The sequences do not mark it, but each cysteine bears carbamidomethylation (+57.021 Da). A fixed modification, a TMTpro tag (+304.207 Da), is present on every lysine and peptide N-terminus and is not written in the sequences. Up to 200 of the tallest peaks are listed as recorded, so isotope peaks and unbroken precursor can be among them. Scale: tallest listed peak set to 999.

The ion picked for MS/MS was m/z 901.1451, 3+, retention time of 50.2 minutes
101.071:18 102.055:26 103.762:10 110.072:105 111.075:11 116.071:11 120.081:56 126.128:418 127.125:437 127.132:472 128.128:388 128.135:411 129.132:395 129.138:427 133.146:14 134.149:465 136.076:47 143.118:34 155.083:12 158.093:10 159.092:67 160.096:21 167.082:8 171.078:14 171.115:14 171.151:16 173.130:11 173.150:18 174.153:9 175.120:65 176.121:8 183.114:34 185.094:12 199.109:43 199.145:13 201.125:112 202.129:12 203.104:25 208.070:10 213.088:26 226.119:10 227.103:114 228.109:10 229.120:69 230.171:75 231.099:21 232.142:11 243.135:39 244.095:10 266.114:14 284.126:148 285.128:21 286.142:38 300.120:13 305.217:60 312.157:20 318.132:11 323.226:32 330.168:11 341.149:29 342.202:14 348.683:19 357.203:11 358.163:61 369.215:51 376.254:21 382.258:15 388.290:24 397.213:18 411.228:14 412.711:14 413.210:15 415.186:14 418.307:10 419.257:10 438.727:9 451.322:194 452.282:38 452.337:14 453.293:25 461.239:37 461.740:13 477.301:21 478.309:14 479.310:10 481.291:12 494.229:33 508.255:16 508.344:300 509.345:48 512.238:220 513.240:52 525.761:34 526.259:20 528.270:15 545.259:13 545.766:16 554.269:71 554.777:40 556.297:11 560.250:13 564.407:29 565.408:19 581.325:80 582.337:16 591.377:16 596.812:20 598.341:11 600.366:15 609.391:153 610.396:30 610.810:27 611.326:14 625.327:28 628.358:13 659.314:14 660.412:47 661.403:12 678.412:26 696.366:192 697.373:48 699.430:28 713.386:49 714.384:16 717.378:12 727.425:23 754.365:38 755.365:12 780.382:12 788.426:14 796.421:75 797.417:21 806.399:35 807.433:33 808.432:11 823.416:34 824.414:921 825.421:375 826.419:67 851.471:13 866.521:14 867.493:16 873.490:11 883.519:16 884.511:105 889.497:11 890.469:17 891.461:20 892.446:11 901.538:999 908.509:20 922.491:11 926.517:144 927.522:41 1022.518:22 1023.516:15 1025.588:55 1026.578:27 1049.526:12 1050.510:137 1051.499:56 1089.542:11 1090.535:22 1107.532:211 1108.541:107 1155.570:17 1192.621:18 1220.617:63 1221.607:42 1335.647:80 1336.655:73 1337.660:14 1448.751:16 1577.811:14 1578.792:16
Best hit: FEDQPEGIDLEVVTESTGK, probability 99%
Modified residues: only the fixed ones | Molecular formula: C106[13C]14H191N23[15N]4O42 | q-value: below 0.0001 | Taxon: Mus musculus | Neutral mass: 2700.413 Da | Residues whose order the peaks leave open: D3-Q4, P5-E6, L10-V12, T14-S16
Annotated peaks:
- y1, 451.32
- y2, 508.34
- y3, 609.39
- y6, 926.52
- y7, 1025.59
- b1, 452.28
- b2, 581.33
- b4, 824.41
- b6, 1050.51
- b7, 1107.53
- b8, 1220.62
- b9, 1335.65
- y3-H2O, 591.38
- y4-H2O, 678.41
- y6-H2O, 908.51
- b4-H2O, 806.40
- a4, 796.42
- a6, 1022.52
- a8, 1192.62
- internal-GI-CO, 143.12
- internal-GI, 171.12
- internal-VV-CO, 171.15
- internal-VT-CO, 173.13
- internal-VT-H2O, 183.11
- internal-PE-CO, 199.11
- internal-VV, 199.15
- internal-VT, 201.13
- internal-TE-CO, 203.10
- internal-TE-H2O, 213.09
- internal-QP, 226.12
- internal-PE, 227.10
- internal-ID, 229.12
- internal-TE, 231.10
- internal-LE, 243.14
- internal-DQ, 244.10
- internal-PEG-H2O, 266.11
- internal-PEG, 284.13
- internal-GID, 286.14
- internal-TES-H2O, 300.12
- internal-VTE-H2O, 312.16
- internal-TES, 318.13
- internal-VTE, 330.17
- internal-DQP, 341.15
- internal-IDL, 342.20
- internal-DLE, 358.16
- internal-PEGI, 397.21
- internal-EGID, 415.19
- internal-PEGID, 512.24
- immonium Q, 101.07
- immonium E, 102.06
- immonium F, 120.08
- whole tag, 305.22
- tag reporter, 126.13
- tag reporter, 127.13
- tag reporter, 127.13
- tag reporter, 128.13
- tag reporter, 128.14
- tag reporter, 129.13
- tag reporter, 129.14
- tag reporter, 133.15
- tag reporter, 134.15
- internal-VT isotope, 202.13
- internal-PE isotope, 228.11
- internal-PEG isotope, 285.13
- y2 isotope, 509.35
- internal-PEGID isotope, 513.24
- y3 isotope, 610.40
- a4 isotope, 797.42
- b4 isotope, 825.42
- b4 2nd isotope, 826.42
- y6 isotope, 927.52
- a6 isotope, 1023.52
- b7 isotope, 1108.54
- b9 isotope, 1336.66
- b9 2nd isotope, 1337.66

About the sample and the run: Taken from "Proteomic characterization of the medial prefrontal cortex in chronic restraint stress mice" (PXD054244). The sample material stems from Mus musculus. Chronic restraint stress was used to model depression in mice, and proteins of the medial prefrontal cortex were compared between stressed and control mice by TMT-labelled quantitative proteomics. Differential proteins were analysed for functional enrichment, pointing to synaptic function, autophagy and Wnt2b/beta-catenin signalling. Conditions of this sample: material: medial prefrontal cortex. Protease for the digest: trypsin. Acquisition was done on Orbitrap Fusion Lumos.